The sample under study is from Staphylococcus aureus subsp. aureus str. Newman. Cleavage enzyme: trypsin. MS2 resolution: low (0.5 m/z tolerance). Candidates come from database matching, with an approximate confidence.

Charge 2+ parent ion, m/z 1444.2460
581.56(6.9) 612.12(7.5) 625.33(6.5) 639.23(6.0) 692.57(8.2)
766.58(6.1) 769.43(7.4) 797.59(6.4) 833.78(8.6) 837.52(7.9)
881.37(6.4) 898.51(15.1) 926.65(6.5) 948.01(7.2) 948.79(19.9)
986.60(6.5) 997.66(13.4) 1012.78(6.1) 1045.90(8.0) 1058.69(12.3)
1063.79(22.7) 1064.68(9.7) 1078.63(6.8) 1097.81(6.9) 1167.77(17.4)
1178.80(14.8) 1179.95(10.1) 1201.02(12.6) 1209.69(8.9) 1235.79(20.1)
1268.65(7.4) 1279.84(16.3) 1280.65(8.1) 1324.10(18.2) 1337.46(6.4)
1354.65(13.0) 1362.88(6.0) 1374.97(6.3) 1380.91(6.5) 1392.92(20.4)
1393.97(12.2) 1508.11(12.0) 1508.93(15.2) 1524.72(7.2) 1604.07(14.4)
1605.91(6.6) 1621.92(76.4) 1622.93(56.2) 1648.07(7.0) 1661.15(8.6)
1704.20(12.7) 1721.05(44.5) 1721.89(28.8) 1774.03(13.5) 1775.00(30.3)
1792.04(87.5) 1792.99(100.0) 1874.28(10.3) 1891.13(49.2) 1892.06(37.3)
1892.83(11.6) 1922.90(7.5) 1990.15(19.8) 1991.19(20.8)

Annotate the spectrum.
833.78 -> y7 | 948.79 -> y8 +D | 1063.79 -> y9 +D | 1178.80 -> y10 +D | 1279.84 -> y11 +T | 1392.92 -> y12 +L | 1621.92 -> y14 +ND | 1721.05 -> y15 +V | 1792.04 -> y16 +A | 1891.13 -> y17 +V | 1990.15 -> y18 +V | 1209.69 -> y22++ | 1324.10 -> y24++ +EV | 769.43 -> b7 | 898.51 -> b8 +E | 997.66 -> b9 +V | 1167.77 -> b11 +VA | 1380.91 -> b13 +VN | 1374.97 -> y12-H2O | 1774.03 -> y16-H2O | 1775.00 -> y16-NH3 | 986.60 -> y18-H2O++ | 581.56 -> b5-H2O | 1078.63 -> b10-H2O | 1362.88 -> b13-H2O | 1064.68 -> y9 isotope | 1179.95 -> y10 isotope | 1280.65 -> y11 isotope | 1393.97 -> y12 isotope | 1622.93 -> y14 isotope | 1721.89 -> y15 isotope | 1792.99 -> y16 isotope | 1892.06 -> y17 isotope | 1991.19 -> y18 isotope

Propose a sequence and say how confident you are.
IQEVEGLEVVAVNDLTDDDMLAHLLK[Label:13C(6)15N(2)]
Chance of being right: 99%

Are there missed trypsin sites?
Missed sites: 0.

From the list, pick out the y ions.
y7, y8, y9, y10, y11, y12, y14, y15, y16, y17, y18, y22 and y24.